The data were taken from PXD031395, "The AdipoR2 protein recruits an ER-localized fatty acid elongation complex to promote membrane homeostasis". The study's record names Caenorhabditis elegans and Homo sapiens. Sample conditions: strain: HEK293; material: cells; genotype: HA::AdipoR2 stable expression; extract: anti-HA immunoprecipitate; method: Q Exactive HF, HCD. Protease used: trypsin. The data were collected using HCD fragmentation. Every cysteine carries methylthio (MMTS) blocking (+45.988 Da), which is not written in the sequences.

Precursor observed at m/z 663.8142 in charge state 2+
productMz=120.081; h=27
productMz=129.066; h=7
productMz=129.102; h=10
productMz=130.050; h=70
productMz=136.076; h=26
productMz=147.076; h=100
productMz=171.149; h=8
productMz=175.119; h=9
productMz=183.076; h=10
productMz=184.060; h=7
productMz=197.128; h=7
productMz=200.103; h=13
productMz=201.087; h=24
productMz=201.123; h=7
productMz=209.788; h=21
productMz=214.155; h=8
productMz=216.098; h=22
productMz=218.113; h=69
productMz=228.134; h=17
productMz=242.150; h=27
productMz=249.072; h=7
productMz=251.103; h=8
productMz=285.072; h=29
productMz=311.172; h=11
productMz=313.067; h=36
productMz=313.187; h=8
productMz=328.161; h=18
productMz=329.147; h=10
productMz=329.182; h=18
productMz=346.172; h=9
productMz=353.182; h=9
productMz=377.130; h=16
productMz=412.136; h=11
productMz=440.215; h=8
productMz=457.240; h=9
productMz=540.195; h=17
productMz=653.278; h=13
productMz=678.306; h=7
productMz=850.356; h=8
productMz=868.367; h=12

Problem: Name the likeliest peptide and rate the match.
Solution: {"YCVQLSQIQAQ": "99%"}

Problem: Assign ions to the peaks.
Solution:
147.076	y1
218.113	y2
346.172	y3
313.067	b2
412.136	b3
540.195	b4
653.278	b5
868.367	b7
129.066	y1-H2O
130.050	y1-NH3
200.103	y2-H2O
201.087	y2-NH3
328.161	y3-H2O
329.147	y3-NH3
850.356	b7-H2O
285.072	a2
201.123	internal LS
214.155	internal QL-CO
216.098	internal SQ
228.134	internal VQ
242.150	internal QL
249.072	internal CV
311.172	internal QLS-H2O
313.187	internal IQA
329.182	internal QLS
377.130	internal CVQ
457.240	internal QLSQ
136.076	imm(Y)

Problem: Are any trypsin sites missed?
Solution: There are none.

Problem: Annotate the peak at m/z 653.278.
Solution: Assignment for m/z 653.278: b5, i.e. the first 5 residues (YCVQL), charge 1+.